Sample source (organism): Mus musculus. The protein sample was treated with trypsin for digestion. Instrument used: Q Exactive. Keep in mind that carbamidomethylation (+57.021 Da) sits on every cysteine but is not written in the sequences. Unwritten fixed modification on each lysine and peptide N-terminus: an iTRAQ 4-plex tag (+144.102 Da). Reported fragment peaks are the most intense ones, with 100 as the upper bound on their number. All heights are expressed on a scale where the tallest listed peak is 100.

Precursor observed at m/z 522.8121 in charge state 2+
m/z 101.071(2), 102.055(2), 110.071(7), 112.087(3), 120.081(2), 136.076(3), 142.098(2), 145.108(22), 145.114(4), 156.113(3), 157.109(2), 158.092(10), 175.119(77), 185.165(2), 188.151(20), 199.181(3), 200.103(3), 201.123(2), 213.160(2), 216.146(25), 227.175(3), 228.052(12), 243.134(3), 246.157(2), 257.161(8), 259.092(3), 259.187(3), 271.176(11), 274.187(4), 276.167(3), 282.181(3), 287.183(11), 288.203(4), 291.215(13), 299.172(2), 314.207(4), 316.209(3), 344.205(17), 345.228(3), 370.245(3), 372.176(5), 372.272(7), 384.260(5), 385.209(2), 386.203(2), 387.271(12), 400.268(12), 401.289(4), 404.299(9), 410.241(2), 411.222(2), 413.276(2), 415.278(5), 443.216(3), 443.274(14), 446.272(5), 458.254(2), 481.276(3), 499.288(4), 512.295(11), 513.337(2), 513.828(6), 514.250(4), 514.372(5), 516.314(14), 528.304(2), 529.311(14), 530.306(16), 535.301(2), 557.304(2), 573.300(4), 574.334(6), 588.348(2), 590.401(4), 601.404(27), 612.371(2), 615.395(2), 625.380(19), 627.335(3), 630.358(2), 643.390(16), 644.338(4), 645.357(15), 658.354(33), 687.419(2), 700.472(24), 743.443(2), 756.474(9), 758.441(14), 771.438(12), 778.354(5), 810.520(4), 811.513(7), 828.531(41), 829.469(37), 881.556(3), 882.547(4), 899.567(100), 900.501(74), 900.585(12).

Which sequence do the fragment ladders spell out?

In neutral form, the 2+ precursor at m/z 522.8121 has a mass of 1043.610 Da.

Take water plus a proton (19.018) as the start and read the y series from the C-terminus:
y1 175.119: +156.101 = R
y2 274.187: +99.068 = V
y3 387.271: +113.084 = L/I
y4 516.314: +129.043 = E
y5 645.357: +129.043 = E
y6 758.441: +113.084 = L/I
From the final y ion to the whole peptide (MH+): 286.18 = tentatively A + A, after taking off the terminal +144.10

b series, N-terminal residue first, counted from a proton (1.007):
b1 216.146: +215.139 = A with the terminal +144.10
b2 287.183: +71.037 = A
b3 400.268: +113.085 = L/I
b4 529.311: +129.043 = E
b5 658.354: +129.043 = E
b6 771.438: +113.084 = L/I
What remains between the final b ion and the whole peptide (MH+, less water)? 255.17 = a gap consistent with R + V

The matching sequence is AALEELVR, which has a calculated mass of 1043.610 Da. Note that the steps do not separate L from I.

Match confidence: very high, 99%
Peaks accounted for:
102.055: E immonium
112.087: R-17 immonium
145.108: whole tag
157.109: y1-18
158.092: y1-17
175.119: y1
188.151: a1
216.146: b1
257.161: y2-17
259.187: a2
274.187: y2
287.183: b2
370.245: y3-17
372.176: internal LEE
372.272: a3
387.271: y3
400.268: b3
443.216: internal ALEE
499.288: y4-17
516.314: y4
529.311: b4
630.358: a5
645.357: y5
658.354: b5
743.443: a6
758.441: y6
771.438: b6